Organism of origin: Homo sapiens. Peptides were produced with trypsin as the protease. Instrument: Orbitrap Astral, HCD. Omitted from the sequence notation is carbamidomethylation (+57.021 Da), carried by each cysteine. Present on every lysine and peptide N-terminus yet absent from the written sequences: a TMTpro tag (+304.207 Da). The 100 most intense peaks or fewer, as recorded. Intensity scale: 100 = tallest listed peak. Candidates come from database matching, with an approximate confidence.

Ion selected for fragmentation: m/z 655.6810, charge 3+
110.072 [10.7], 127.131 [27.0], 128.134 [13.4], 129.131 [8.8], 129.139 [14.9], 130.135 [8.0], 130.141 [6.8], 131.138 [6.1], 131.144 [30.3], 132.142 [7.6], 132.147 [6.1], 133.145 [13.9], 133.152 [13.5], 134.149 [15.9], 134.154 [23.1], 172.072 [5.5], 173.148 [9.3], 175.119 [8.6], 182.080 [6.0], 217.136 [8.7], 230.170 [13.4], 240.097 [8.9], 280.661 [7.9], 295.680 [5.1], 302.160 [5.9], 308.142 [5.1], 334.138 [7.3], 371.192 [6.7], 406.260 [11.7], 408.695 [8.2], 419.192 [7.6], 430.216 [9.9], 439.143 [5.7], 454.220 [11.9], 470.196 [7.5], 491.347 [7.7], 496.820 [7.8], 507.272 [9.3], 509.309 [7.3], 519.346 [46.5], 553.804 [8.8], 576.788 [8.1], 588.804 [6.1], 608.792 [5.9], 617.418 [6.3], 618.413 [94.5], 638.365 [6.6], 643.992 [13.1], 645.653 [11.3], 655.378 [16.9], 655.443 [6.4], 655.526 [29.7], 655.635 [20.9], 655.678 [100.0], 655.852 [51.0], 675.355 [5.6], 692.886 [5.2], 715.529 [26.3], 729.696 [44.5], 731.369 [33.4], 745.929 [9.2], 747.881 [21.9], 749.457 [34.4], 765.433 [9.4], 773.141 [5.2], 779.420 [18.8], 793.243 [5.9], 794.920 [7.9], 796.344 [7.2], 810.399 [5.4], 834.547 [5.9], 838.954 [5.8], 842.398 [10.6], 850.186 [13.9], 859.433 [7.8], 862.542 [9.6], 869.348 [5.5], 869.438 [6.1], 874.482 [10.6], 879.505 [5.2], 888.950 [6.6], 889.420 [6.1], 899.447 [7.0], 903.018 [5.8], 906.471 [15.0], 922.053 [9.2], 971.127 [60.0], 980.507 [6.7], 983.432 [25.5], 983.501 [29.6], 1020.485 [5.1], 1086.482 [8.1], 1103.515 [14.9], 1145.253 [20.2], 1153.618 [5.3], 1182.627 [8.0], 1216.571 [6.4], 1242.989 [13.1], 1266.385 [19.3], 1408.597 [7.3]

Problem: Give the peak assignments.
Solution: 175.119 y1 +R, 731.369 y6, 859.433 y7 +Q, 430.216 y7²⁺, 1103.515 y9 +DE, 1216.571 y10 +L, 608.792 y10²⁺, 406.260 b1 +T, 519.346 b2 +L, 618.413 b3 +V, 749.457 b4 +M, 862.542 b5 +L, 842.398 y7-NH3, 1086.482 y9-NH3, 491.347 a2, 834.547 a5, 655.678 p³⁺, 371.192 int. EQL, 127.131 reporter ion, 128.134 reporter ion, 129.131 reporter ion, 129.139 reporter ion, 130.135 reporter ion, 130.141 reporter ion, 131.138 reporter ion, 131.144 reporter ion, 132.142 reporter ion, 132.147 reporter ion, 133.145 reporter ion, 133.152 reporter ion, 134.149 reporter ion, 134.154 reporter ion

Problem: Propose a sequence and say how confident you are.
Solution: TLVMLDEQGEQLER
Confidence in the match: almost certain, 99%
Competing matches: n/a

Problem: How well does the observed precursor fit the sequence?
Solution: Computed m/z 655.6809, giving +0.1 ppm error.